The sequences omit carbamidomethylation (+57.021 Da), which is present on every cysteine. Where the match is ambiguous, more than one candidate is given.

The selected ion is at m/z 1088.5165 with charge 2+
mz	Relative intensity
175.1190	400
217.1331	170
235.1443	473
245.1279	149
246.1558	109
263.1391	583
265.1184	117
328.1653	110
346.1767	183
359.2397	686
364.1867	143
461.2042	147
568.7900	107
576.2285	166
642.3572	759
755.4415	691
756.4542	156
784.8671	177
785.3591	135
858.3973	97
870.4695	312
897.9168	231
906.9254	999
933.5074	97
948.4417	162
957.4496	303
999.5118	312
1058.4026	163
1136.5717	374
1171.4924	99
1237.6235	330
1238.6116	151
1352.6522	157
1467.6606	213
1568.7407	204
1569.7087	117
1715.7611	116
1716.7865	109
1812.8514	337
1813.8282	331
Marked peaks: 906.9254 = y(16)(2+), 642.3572 = y(6), 755.4415 = y(7), 359.2397 = y(3), 263.1391 = b(2), 235.1443 = a(2), 175.1190 = y(1), 1136.5717 = y(10), 1812.8514 = y(16), 1237.6235 = y(11), 999.5118 = y(9), 870.4695 = y(8), 957.4496 = y(17)(2+), 897.9168 = y(16)-H2O(2+), 1467.6606 = y(13), 346.1767 = b(3)-H2O, 784.8671 = y(14)(2+), 576.2285 = internal PFTDD, 948.4417 = y(17)-H2O(2+), 1352.6522 = y(12), 245.1279 = b(2)-H2O, 461.2042 = internal PFTD, 364.1867 = b(3), 265.1184 = internal YT, 246.1558 = y(2), 568.7900 = y(10)(2+), 858.3973 = y(15)(2+)
Proposed sequence: VYTPFTDDTHEDLPADIAR (0.99)
Modifications: none | Chemical formula: C96H142N24O34 | Intensity explained: 82% | Protein: Calponin-like protein OV9M (clik-1, Q23050) | Species: Caenorhabditis elegans | Observed mass: 2175.018 Da | Termini: one end was not made by the enzyme | Order not shown by the fragments: V1-Y2, P14-D16

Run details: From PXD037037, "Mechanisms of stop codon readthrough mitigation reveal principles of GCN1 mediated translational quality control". Species listed for the study: Caenorhabditis elegans and Homo sapiens. Enzyme: trypsin. Note that the data were acquired on Q Exactive HF with HCD fragmentation.